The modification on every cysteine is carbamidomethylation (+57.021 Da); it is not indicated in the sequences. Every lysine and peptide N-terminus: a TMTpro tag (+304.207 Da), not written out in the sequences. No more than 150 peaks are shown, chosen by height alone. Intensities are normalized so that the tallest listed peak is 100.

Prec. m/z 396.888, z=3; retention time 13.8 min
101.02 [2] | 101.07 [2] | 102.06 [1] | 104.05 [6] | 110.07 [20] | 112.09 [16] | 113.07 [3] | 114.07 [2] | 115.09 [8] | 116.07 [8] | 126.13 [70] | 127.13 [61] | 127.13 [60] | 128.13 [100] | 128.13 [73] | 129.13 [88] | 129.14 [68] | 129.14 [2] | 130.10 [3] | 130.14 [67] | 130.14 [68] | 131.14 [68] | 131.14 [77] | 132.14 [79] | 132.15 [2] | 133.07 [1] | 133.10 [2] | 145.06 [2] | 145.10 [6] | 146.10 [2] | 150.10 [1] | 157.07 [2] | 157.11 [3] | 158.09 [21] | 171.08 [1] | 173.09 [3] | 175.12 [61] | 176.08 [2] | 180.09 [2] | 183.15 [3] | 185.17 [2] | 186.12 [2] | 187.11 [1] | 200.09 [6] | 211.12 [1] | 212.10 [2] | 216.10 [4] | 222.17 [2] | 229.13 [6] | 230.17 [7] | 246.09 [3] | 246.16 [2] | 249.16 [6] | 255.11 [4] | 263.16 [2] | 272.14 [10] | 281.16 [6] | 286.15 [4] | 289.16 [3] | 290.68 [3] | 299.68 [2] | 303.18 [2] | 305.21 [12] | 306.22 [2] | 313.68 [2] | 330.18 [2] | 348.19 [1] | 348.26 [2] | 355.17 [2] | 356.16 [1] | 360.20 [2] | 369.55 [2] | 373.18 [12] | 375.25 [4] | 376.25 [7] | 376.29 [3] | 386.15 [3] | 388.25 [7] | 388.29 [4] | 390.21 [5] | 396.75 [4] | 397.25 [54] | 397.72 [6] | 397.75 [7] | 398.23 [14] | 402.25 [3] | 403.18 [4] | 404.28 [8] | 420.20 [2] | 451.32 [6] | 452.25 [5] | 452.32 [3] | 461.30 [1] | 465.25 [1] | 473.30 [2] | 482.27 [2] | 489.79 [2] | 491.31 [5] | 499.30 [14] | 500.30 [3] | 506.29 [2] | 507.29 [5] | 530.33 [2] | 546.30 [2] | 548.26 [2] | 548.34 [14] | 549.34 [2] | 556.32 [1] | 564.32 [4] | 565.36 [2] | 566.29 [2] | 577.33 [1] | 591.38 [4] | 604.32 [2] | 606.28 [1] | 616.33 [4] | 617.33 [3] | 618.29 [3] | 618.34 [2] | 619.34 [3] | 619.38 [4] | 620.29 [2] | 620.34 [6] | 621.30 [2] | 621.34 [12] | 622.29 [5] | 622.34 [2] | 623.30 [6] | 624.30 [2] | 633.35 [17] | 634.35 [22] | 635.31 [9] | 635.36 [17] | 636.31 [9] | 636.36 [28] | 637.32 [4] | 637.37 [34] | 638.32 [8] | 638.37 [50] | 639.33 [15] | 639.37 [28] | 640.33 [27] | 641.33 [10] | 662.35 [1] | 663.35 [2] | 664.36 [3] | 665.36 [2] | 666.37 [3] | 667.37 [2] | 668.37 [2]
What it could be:
* M[+15.9949]HTPINR	confident
Mods: oxidation on M1
Molecular formula: C44[13C]7H86N14[15N]2O14S
Calculated monoisotopic mass: 1187.6406 Da
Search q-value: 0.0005
Residues whose order the peaks leave open: H2-T3
Explained peaks: 104.05 is Imm-M; 110.07 is Imm-H; 112.09 is Imm-R-NH3; 126.13 is tag reporter; 127.13 is tag reporter; 127.13 is tag reporter; 128.13 is tag reporter; 128.13 is tag reporter; 129.13 is tag reporter; 129.14 is tag reporter; 129.14 is tag reporter; 130.14 is tag reporter; 130.14 is tag reporter; 131.14 is tag reporter; 131.14 is tag reporter; 132.14 is tag reporter; 132.15 is tag reporter; 157.11 is y1-H2O; 158.09 is y1-NH3; 175.12 is y1; 272.14 is y2-NH3; 286.15 is b2-H2O²⁺; 289.16 is y2; 305.21 is cleaved tag; 306.22 is cleaved tag+i; 360.20 is y6-H2O²⁺; 402.25 is y3; 452.25 is b1; 482.27 is y4-NH3; 499.30 is y4; 500.30 is y4+i

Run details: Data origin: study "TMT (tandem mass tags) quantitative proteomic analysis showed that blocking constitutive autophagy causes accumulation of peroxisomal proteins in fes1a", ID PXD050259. This sample is of Arabidopsis thaliana origin. Sample details: material: seedlings; medium: MS solid medium. The digestion used trypsin. The fragmentation method was HCD, and the measurements were made on Q Exactive HF.